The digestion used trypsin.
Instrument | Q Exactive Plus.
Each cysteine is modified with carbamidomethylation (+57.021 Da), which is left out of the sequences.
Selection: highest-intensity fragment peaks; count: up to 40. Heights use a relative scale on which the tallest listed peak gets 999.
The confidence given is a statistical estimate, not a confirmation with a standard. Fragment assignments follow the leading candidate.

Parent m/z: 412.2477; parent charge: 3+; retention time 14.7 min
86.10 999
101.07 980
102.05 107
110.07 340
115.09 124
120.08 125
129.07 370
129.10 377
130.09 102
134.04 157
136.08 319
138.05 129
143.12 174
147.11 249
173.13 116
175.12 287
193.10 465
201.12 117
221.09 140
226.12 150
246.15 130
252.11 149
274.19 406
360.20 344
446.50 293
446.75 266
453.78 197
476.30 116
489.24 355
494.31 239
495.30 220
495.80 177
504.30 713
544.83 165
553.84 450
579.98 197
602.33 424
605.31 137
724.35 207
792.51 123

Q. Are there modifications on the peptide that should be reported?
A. No reportable modification.

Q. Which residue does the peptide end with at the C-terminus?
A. The residue is lysine (K).

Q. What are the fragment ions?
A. 147.11 y1; 494.31 y4; 792.51 y7; 453.78 y8^2; 504.30 y9^2; 553.84 y10^2; 129.07 b2; 129.10 y1-18; 130.09 y1-17; 476.30 y4-18; 495.30 y9-18^2; 544.83 y10-18^2; 101.07 a2; 173.13 internal VT-28; 201.12 internal VT; 86.10 immonium L/I; 110.07 immonium H

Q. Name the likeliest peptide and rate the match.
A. GAVTNGLKPIHK (confident)